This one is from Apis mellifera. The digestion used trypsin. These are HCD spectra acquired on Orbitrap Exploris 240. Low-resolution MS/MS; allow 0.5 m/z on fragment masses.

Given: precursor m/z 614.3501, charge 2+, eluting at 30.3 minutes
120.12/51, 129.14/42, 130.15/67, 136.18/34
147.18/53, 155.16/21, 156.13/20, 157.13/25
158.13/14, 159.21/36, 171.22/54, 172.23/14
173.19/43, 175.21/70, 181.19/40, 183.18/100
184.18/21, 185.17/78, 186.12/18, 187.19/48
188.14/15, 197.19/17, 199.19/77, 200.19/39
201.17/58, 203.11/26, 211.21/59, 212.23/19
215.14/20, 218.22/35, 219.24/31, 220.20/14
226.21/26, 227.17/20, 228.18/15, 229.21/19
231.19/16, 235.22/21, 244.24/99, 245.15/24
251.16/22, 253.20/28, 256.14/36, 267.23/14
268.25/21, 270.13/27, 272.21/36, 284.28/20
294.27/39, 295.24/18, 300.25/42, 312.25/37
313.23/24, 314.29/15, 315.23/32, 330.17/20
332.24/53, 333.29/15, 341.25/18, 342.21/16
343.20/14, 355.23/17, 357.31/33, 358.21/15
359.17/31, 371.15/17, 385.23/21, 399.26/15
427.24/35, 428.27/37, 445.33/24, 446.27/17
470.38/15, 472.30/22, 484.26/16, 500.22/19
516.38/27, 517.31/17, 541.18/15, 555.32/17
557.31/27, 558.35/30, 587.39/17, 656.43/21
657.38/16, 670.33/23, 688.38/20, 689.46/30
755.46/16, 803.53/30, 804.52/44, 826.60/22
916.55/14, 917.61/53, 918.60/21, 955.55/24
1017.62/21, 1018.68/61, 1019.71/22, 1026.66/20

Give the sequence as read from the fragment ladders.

The precursor is at m/z 614.3501, its charge is 2+, and its neutral mass is 1226.686 Da.

The y ions, taken from the C-terminus, build up from water plus a proton (19.018):
y1 147.18: +128.16 = K/Q
y2 218.22: +71.04 = A
y3 332.24: +114.02 = N
y4 445.33: +113.09 = L/I
y5 516.38: +71.05 = A
y6 587.39: +71.01 = A
y7 688.38: +100.99 = T
y8 803.53: +115.15 = D
y9 916.55: +113.02 = L/I
y10 1017.62: +101.07 = T
Beyond the last y ion, up to the whole peptide (MH+): 210.07 = a gap that could be L/I + P

b fragments, read from the N-terminus, starting with one proton (1.007):
b2 211.21: +210.20 = a gap that could be L/I + P
b3 312.25: +101.04 = T

The steps fix <210.20>TLDTAALNA(K/Q), where a mass stands for residues that they leave open. Any L could be I.

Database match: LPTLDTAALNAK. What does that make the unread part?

210.20 = LP (calculated 210.137)
The whole peptide comes to 1226.687 Da, against 1226.686 measured.

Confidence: 99%
What each peak is:
129.14 y1-H2O
147.18 y1
183.18 a2
211.21 b2
218.22 y2
284.28 a3
294.27 b3-H2O or y6^2+
312.25 b3
332.24 y3
427.24 y4-H2O
445.33 y4
516.38 y5
587.39 y6
688.38 y7
803.53 y8
916.55 y9
1017.62 y10